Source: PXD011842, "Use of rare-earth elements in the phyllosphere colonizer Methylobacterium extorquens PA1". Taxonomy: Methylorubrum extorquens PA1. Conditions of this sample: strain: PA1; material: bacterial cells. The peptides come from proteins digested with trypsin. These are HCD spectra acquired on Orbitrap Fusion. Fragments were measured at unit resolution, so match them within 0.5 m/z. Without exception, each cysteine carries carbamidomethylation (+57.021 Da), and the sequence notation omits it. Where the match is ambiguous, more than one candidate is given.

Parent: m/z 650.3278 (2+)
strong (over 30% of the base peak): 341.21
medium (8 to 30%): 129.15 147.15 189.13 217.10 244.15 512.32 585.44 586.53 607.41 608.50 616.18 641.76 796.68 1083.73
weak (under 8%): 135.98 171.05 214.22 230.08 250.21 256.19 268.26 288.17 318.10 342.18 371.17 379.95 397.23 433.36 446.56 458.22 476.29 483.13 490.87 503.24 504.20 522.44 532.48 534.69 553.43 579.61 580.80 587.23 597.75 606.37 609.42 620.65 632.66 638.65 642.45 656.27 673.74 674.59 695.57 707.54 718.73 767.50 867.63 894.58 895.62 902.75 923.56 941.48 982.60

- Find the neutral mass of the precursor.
  Neutral mass: 1298.641 Da; formula: (m/z − 1.00728) × 2.

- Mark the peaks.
  * 129.15 = y1-H2O+
* 147.15 = y1+
* 189.13 = a2+
* 217.10 = b2+
* 244.15 = y2+
* 318.10 = b3+
* 341.21 = y3+
* 433.36 = b4+
* 476.29 = a5+
* 504.20 = b5+
* 587.23 = b6-H2O+
* 695.57 = y7+
* 796.68 = y8+
* 867.63 = y9+
* 941.48 = b10-H2O+
* 982.60 = y10+
* 1083.73 = y11+

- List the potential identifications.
  SETDATSPAVPPK [0.99]

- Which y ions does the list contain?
  y1, y2, y3, y7, y8, y9, y10 and y11.